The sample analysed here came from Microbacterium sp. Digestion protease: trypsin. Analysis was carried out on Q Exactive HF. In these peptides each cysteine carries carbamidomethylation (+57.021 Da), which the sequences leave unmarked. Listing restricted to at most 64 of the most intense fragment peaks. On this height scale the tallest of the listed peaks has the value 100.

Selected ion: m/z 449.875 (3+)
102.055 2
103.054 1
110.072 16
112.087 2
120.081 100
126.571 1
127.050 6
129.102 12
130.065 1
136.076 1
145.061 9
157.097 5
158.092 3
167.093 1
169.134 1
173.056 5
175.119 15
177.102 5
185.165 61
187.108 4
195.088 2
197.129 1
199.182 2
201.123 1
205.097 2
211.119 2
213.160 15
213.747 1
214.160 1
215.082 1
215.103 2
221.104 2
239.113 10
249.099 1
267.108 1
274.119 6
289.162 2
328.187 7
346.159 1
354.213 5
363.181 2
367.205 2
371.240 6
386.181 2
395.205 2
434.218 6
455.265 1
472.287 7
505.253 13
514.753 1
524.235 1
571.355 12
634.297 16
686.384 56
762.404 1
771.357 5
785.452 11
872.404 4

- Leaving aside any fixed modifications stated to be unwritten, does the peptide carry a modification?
  None to report.

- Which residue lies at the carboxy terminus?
  Arginine (R)

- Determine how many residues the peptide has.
  Its length is 13 residues.

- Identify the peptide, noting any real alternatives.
  DGFGVTHEAAGMR (almost certain)

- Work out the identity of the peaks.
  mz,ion
120.081,imm. F
634.297,y6
110.072,imm. H
175.119,y1
505.253,y5
129.102,internal GV-CO
239.113,internal TH
145.061,a2
434.218,y4
771.357,y7
177.102,internal GF-CO
173.056,b2
157.097,internal GV
872.404,y8
158.092,y1-NH3
205.097,internal GF
221.104,internal TH-H2O
363.181,y3
112.087,imm. R-NH3
386.181,y7 2+
102.055,imm. E
211.119,internal TH-CO
395.205,internal GVTH
267.108,internal HE
249.099,internal HE-H2O
201.123,internal VT
514.753,y10 2+
Probable second peptide in the scan: IVDVTPVR, 2+, precursor 449.77. Ions: b2 213.160, b3 328.187, y3 371.240, y4 472.287, y5 571.355, y6 686.384, y7 785.452